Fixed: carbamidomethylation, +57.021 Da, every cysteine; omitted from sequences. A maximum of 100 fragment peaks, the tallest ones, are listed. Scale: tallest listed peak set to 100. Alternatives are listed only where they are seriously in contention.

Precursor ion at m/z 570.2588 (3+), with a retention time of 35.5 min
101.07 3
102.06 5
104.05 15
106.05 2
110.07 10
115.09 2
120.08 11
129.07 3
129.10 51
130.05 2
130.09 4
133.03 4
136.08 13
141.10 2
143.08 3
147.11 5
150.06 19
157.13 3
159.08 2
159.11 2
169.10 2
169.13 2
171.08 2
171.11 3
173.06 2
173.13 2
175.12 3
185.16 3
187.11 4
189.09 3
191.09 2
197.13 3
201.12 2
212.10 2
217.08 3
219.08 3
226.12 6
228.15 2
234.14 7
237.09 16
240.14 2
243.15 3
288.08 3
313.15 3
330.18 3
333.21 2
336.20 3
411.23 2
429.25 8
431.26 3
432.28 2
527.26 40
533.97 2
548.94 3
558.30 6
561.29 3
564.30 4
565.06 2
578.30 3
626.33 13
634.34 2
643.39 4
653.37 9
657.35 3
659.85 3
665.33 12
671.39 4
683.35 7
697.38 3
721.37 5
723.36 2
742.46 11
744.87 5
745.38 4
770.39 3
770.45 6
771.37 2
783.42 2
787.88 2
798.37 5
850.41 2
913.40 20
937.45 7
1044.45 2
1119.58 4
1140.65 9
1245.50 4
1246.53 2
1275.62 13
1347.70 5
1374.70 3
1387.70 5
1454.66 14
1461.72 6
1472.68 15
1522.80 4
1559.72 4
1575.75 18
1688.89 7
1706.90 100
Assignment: RAPSDVGDDMSNKVSM [very high, 99%]
Modifications: none | Elemental formula: C67H113N21O27S2 | Precursor mass error: -0.6 ppm | Matched intensity: 31% | Protein: Syndecan-4 (Sdc4, O35988) | Neutral mass: 1707.755 Da | Order taken from the database: R1-A2, P3-D5, K13-V14
Labelled peaks: 104.05 -> immonium M | 150.06 -> y1 | 219.08 -> y2-H2O | 228.15 -> b2 | 237.09 -> y2 | 288.08 -> int. GDD | 330.18 -> int. SNK | 429.25 -> int. SNKV | 527.26 -> b5 | 578.30 -> y5 | 626.33 -> b6 | 665.33 -> y6 | 683.35 -> b7 | 798.37 -> b8 | 913.40 -> b9 | 1044.45 -> b10 | 1245.50 -> b12 | 1454.66 -> b14-H2O | 1472.68 -> b14 | 1559.72 -> b15

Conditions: Source organism: Mus musculus. Take into account that no protease digestion was applied to these peptides. For these measurements the instrument was Q Exactive.